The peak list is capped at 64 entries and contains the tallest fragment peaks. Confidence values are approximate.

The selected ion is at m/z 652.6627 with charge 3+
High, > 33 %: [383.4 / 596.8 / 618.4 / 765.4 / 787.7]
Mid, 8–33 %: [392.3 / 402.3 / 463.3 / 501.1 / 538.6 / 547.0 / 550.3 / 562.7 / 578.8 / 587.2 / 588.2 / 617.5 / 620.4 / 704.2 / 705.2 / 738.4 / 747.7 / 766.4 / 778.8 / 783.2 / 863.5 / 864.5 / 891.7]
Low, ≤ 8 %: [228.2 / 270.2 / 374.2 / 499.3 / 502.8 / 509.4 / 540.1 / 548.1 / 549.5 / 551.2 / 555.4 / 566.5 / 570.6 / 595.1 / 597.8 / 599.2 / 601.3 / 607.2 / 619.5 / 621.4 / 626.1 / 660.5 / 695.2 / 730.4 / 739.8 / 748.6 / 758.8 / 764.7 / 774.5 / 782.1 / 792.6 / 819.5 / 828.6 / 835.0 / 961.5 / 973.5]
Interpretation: RLLPGPQENSVQSSAC(+57.02)GR - 99%
Precursor mass error: +1.0 ppm; Matched intensity: 54%; Bond coverage: 8 of 17; Protein: A disintegrin and metalloproteinase with thrombospondin motifs 13 (ADAMTS13, Q76LX8); Residues the ladder does not order: R1-L2, P4-S10, C16-R18
Peaks accounted for: 392.3 = y_3, 463.3 = y_4, 550.3 = y_5, 765.4 = y_7, 864.5 = y_8, 787.7 = y_15^2+, 270.2 = b_2, 383.4 = b_3, 547.0 = b_10^2+, 596.8 = b_11^2+, 660.5 = b_12^2+, 704.2 = b_13^2+, 747.7 = b_14^2+, 783.2 = b_15^2+, 620.4 = y_6-NH3, 617.5 = b_6-NH3, 738.4 = b_14-H2O^2+, 551.2 = y_5 M+1, 766.4 = y_7 M+1

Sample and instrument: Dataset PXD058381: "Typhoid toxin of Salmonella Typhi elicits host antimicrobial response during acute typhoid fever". The biological material was derived from Homo sapiens. Protease used: trypsin. Instrument: LTQ Orbitrap Elite (fragmentation by CID). MS2 resolution: low (0.5 m/z tolerance).